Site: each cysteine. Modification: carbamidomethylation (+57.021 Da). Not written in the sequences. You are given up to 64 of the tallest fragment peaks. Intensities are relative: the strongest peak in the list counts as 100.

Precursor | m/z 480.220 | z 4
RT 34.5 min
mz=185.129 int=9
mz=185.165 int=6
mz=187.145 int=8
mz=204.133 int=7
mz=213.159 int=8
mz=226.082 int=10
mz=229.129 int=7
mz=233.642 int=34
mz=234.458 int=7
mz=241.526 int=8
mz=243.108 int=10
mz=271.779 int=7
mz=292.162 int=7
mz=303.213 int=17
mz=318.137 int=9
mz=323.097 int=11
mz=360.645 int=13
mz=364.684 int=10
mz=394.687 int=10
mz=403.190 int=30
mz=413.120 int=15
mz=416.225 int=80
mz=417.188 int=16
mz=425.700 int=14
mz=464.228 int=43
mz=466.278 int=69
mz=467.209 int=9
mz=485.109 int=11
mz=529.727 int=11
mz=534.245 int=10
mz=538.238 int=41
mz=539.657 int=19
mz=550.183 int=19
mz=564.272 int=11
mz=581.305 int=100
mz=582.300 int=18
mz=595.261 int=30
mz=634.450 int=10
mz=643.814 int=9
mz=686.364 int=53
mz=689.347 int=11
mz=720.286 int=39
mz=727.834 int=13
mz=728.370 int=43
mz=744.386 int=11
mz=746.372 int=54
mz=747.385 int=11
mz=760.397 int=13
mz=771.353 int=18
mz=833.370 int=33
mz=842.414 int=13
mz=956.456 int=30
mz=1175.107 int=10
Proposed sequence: DCHHLGIQNNFDYKR via the M+1 peak
Posterior probability: 0.85
Next best: something else 0.15
Mods: only the fixed ones
Elemental formula: C82H121N27O25S
Bond coverage: 10 of 14
Protein: Deoxynucleoside triphosphate triphosphohydrolase SAMHD1 (SAMHD1, Q9Y3Z3)
Position in protein: 319-333
Species: Homo sapiens
Precursor neutral mass: 1916.851 Da (M+1 peak)
What each peak is: 303.213 is y2; 466.278 is y3; 233.642 is y3²⁺; 581.305 is y4; 728.370 is y5; 364.684 is y5²⁺; 842.414 is y6; 956.456 is y7; 413.120 is b3; 550.183 is b4; 720.286 is b6; 360.645 is b6²⁺; 833.370 is b7; 417.188 is b7²⁺; 538.238 is b9²⁺; 595.261 is b10²⁺; 564.272 is y4-NH3; 534.245 is y8-NH3²⁺; 529.727 is b9-NH3²⁺; 243.108 is int QN; 292.162 is int YK

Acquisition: organism=Homo sapiens. Experimental condition: material: exosomes (extracellular vesicles) from AML blasts; clinical group: acute myeloid leukemia; method: LC-MS/MS, Q Exactive. The proteins underwent trypsin digestion. Fragmentation type: HCD.